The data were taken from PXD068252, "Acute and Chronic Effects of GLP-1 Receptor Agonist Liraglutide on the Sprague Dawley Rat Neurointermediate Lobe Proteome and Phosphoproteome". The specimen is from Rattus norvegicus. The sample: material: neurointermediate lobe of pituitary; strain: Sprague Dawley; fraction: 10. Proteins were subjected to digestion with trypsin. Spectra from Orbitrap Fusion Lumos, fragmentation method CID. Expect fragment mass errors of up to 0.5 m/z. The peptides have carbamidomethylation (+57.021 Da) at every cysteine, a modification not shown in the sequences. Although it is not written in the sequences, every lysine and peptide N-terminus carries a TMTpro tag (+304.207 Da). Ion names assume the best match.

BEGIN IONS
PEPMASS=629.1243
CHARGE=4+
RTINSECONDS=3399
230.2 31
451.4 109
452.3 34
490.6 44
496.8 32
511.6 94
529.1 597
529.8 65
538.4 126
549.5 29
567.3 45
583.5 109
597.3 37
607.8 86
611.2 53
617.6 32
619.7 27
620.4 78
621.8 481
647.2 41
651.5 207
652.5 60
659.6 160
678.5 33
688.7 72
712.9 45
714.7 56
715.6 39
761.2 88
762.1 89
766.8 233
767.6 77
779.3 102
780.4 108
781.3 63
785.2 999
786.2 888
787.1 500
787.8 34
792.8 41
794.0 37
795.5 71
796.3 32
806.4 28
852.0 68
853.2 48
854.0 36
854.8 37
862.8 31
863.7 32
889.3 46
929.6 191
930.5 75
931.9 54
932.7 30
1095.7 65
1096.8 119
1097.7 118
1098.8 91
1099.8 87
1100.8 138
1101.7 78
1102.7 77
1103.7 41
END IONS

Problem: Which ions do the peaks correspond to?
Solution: y1 +K 451.4 | y2 +S 538.4 | y3 +L 651.5 | y5 +YD 929.6 | b6^3 529.1 | b7^3 +Y 583.5 | b8^3 +D 621.8 | b9^3 +L 659.6 | y1 iso1 452.3 | y3 iso1 652.5 | y5 iso1 930.5

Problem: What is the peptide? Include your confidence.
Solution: KGNKEDYDLSK (near certain, 98%)

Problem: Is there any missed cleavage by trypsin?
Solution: 2: after K1 and K4.

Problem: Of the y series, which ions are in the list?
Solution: y1, y2, y3 and y5.

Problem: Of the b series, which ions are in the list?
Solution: b6, b7, b8 and b9.

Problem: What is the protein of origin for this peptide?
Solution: Secretogranin-3 (Scg3, P47868), residues 428 to 438.